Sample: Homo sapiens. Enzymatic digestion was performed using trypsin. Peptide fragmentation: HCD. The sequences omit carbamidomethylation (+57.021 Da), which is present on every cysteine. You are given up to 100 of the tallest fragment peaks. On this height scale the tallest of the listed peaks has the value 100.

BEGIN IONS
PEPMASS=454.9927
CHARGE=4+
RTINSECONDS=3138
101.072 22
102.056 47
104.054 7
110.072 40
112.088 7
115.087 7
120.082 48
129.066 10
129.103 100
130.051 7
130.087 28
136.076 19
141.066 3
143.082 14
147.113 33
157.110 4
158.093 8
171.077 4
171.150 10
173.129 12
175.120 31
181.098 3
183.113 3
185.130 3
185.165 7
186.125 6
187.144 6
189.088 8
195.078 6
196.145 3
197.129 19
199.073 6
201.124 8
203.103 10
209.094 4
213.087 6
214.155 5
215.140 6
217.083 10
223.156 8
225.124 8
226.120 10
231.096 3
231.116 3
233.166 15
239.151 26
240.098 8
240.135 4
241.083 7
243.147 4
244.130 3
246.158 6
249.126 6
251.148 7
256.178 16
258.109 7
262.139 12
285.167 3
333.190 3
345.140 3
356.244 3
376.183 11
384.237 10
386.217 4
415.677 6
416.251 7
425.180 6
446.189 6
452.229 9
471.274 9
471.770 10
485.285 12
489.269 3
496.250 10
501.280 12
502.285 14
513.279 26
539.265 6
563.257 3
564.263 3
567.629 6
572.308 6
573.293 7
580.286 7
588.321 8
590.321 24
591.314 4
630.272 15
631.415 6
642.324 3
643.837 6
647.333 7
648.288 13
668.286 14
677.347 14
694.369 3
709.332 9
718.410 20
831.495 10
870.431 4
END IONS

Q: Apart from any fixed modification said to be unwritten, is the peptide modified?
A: Yes - deamidation on N14.

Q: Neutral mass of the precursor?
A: It comes to 1815.942 Da, via (m/z − 1.00728) × 4.

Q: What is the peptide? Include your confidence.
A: VRQEESEQIKTLNN(deam)K
Posterior probability: 85%
Not ruled out: VRQEESEQIKTLN(deam)NK (15%)
The doubt is over which residue is modified.

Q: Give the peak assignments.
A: imm(Q) at 101.072 | imm(E) at 102.056 | imm(R-NH3) at 112.088 | y1-H2O at 129.103 | y1-NH3 at 130.087 | y1 at 147.113 | b2-NH3 at 239.151 | y2-H2O at 244.130 | b2 at 256.178 | y2 at 262.139 | internal-SEQ at 345.140 | a3 at 356.244 | y3 at 376.183 | b3 at 384.237 | y7++ at 416.251 | y8-H2O++ at 471.274 | y8-NH3++ at 471.770 | a4 at 485.285 | y4 at 489.269 | b4-NH3 at 496.250 | b4 at 513.279 | y5-H2O at 572.308 | y14+++ at 573.293 | y10++ at 588.321 | y5 at 590.321 | b5 at 642.324 | y11-H2O++ at 643.837 | y6 at 718.410 | y7 at 831.495

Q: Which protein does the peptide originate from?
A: Keratin, type II cytoskeletal 7 (KRT7, P08729), residues 87 to 101.

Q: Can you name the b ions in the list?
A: b2, b3, b4 and b5.

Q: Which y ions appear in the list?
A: y1, y2, y3, y4, y5, y6, y7, y10 and y14.